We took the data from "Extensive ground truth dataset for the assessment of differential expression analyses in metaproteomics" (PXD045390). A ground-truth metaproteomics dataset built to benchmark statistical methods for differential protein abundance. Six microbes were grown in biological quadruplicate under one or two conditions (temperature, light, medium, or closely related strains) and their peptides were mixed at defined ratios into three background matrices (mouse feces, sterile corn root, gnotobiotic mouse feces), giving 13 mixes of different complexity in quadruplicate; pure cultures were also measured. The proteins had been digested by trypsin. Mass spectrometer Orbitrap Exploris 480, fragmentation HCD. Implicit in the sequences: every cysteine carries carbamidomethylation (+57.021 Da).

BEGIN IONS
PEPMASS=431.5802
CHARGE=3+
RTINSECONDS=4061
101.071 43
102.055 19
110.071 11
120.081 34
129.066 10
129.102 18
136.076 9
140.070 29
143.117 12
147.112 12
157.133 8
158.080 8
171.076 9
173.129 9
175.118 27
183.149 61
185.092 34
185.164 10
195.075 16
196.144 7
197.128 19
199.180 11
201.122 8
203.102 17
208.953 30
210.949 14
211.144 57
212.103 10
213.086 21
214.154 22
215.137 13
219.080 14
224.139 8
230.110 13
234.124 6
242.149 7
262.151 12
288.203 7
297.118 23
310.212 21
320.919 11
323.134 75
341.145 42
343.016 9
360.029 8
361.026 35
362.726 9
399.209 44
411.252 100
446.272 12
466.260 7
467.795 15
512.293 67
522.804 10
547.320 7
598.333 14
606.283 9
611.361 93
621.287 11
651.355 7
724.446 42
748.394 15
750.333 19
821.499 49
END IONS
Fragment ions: 175.118 = y1 +R | 262.151 = y2 +S | 399.209 = y3 +H | 512.293 = y4 +I | 611.361 = y5 +V | 724.446 = y6 +L | 362.726 = y6++ | 821.499 = y7 +P | 411.252 = y7++ | 467.795 = y8++ +L | 213.086 = b2-H2O | 341.145 = b3-H2O | 102.055 = a1 | 203.102 = a2 | 310.212 = int PLV | 101.071 = Imm-Q | 110.071 = Imm-H
Hits:
1) ETQLPLVIHSR: 0.99
Modified residues: none; Chemical formula: C57H97N17O17; Monoisotopic mass: 1291.7248 Da; Mass error: -4.7 ppm; Share of listed intensity explained: 44%; Cleavages seen: 8 of 10; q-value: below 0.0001